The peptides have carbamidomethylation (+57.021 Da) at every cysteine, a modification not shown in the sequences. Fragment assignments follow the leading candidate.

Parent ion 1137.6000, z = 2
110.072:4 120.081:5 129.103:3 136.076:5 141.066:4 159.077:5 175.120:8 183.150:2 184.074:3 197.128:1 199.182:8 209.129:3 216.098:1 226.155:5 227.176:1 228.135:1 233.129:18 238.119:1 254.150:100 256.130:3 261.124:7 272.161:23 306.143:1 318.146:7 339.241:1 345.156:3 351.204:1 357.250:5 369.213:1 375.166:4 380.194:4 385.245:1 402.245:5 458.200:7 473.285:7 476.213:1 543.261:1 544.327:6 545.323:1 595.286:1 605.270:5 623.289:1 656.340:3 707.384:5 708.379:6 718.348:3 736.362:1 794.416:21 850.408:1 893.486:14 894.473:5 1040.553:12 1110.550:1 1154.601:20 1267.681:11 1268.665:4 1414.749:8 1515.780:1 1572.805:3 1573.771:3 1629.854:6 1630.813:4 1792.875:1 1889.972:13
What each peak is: y1 = 175.120 | y4 = 402.245 | y5 = 473.285 | y6 = 544.327 | y7 = 707.384 | y8 = 794.416 | y9 = 893.486 | y10 = 1040.553 | y11 = 1154.601 | y12 = 1267.681 | y13 = 1414.749 | y14 = 1515.780 | y15 = 1572.805 | y16 = 1629.854 | y17 = 1792.875 | y18 = 1889.972 | b2 = 159.077 | b3 = 272.161 | b4 = 385.245 | b2-H2O = 141.066 | b3-H2O = 254.150 | a4 = 357.250 | internal LI-CO = 199.182 | internal GGT = 216.098 | internal LI = 227.176 | internal LN = 228.135 | internal PY-CO = 233.129 | internal PY = 261.124 | internal GTF = 306.143 | internal PYG = 318.146 | internal PYGG = 375.166 | internal PYGGT = 476.213 | imm(F) = 120.081 | imm(Y) = 136.076
Candidates:
#1 GTLIPYGGTFLNFVSYAAGAVR (confidence 99%)
Mods: none | Elemental formula: C107H160N26O29 | Precursor mass error: +0.4 ppm | Bonds covered: 18 of 21 | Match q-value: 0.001 | Protein: Transketolase (NCU01328, F5HDV2) | Species: Neurospora crassa | Precursor neutral mass: 2273.185 Da

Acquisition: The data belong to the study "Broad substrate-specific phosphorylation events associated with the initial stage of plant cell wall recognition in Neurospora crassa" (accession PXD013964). The biological material was derived from Neurospora crassa. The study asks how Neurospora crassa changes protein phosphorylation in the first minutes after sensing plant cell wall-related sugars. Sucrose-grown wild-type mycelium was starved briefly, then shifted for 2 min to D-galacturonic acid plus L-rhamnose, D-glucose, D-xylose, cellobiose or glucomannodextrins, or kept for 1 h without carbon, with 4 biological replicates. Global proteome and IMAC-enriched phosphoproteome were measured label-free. Protease used: trypsin. The mass spectrometer was Q Exactive.